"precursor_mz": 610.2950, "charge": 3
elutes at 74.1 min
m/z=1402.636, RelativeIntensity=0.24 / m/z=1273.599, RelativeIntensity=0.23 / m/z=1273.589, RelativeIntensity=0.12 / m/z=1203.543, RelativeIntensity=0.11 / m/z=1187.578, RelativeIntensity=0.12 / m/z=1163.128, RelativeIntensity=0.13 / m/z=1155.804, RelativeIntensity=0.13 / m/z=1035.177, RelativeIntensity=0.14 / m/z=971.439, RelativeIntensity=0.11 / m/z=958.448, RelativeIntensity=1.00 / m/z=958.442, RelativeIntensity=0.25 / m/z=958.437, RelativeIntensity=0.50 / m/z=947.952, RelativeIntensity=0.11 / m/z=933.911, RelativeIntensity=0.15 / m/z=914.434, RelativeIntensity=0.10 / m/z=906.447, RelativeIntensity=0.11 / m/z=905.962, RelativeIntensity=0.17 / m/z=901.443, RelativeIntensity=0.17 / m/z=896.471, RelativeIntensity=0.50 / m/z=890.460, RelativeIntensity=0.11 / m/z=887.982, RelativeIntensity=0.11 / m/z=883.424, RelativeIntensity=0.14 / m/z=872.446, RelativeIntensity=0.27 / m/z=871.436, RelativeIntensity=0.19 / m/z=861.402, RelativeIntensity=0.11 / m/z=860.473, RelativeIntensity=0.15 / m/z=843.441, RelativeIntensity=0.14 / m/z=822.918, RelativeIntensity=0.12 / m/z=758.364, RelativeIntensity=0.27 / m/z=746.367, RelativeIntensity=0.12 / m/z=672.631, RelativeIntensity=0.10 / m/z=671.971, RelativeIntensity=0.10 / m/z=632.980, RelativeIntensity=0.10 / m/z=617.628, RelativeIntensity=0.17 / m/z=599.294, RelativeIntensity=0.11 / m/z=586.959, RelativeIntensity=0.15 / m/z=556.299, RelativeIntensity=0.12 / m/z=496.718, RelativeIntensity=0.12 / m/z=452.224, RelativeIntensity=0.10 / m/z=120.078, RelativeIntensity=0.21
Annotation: y3 (452.224) | b5 (556.299) | y4 (599.294) | y5 (746.367) | b7 (758.364) | y6 (861.402) | b8 (871.436) | y7 (958.442) | y10 (1273.589) | y11 (1402.636)
First choice: AIELESDIPDFFYNR
Chance of being right: 0.99
Explained intensity: 22%; Protein: TPR repeats containing protein (CPM_0283, A0A1N5SQM0); Protein positions: 112-126; Neutral mass: 1827.863 Da

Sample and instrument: The biological material was derived from Cuniculiplasma divulgatum. Conditions of this sample: strain: S5 (JCM 30642T); material: cells; medium: modified DSMZ medium 88. The sample was digested using trypsin.